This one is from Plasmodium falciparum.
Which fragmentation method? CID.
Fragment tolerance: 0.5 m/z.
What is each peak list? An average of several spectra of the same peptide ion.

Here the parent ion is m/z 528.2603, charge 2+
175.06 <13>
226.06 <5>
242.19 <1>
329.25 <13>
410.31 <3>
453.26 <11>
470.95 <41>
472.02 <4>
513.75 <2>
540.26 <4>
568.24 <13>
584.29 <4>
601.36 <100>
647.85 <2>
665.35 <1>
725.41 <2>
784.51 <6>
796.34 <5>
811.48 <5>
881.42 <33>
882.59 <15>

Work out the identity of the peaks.
601.36 -> y5 | 881.42 -> y7 +S[Phospho]L | 175.06 -> b2 +SS | 568.24 -> b5 +S[Phospho]LL | 796.34 -> b7 +NN | 242.19 -> y2-18 | 665.35 -> b6-17 | 811.48 -> b8-98 | 540.26 -> a5 | 882.59 -> y7 13C

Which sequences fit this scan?
SSS[Phospho]LLNNIK (85%); or SS[Phospho]SLLNNIK (5%); or S[Phospho]SSLLNNIK (5%)
Same sequence; the site is what is uncertain.

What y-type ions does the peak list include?
y5 and y7.

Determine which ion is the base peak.
The peak at m/z 601.36 comes from y5, that is, the last 5 residues (LNNIK), charge 1+.

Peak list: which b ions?
b2, b5 and b7.

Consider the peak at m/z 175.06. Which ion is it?
The identity of the m/z 175.06 peak is b2: the first 2 residues (SS), charge 1+.